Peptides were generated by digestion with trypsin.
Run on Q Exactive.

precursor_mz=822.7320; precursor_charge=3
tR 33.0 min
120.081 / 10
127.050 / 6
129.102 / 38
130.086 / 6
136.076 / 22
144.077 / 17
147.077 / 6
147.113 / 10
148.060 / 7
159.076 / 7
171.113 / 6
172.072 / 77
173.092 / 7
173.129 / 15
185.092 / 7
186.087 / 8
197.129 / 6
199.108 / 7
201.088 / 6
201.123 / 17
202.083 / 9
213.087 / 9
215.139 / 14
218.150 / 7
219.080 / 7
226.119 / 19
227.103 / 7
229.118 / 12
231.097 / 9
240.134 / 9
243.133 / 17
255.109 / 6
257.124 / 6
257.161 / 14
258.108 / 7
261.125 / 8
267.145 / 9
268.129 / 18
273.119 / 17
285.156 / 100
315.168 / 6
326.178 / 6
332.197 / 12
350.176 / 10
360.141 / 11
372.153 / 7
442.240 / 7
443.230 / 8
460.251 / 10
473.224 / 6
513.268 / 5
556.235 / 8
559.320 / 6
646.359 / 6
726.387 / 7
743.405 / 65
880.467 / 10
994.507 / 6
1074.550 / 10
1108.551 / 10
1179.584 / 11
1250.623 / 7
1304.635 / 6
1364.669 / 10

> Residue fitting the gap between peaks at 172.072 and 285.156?
A gap of 113.084 fits leucine or isoleucine (L/I), residue mass 113.084.

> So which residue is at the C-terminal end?
The residue is lysine (K).

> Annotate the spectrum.
129.102: y1-H2O | 130.086: y1-NH3 | 144.077: a2 | 147.113: y1 | 159.076: internal AS | 171.113: internal GI | 172.072: b2 | 173.092: internal TA | 185.092: internal PS | 186.087: internal NA | 201.123: y2-NH3 | 202.083: internal SN | 213.087: internal ET-H2O | 215.139: internal LE-CO | 218.150: y2 | 231.097: internal ET | 243.133: internal LE | 255.109: internal ASN-H2O | 257.124: internal NAA | 257.161: a3 | 267.145: b3-H2O | 268.129: b3-NH3 | 273.119: internal ASN | 285.156: b3 | 315.168: y3-NH3 | 332.197: y3 | 442.240: y4-H2O | 443.230: y4-NH3 | 460.251: y4 | 559.320: y5 | 743.405: y7 | 880.467: y8 | 994.507: y9 | 1108.551: y10 | 1179.584: y11 | 1250.623: y12 | 1364.669: y13

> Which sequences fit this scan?
NGILETASNAMNAANNHPSVQNAK, probability 0.99

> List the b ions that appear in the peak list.
b2 and b3.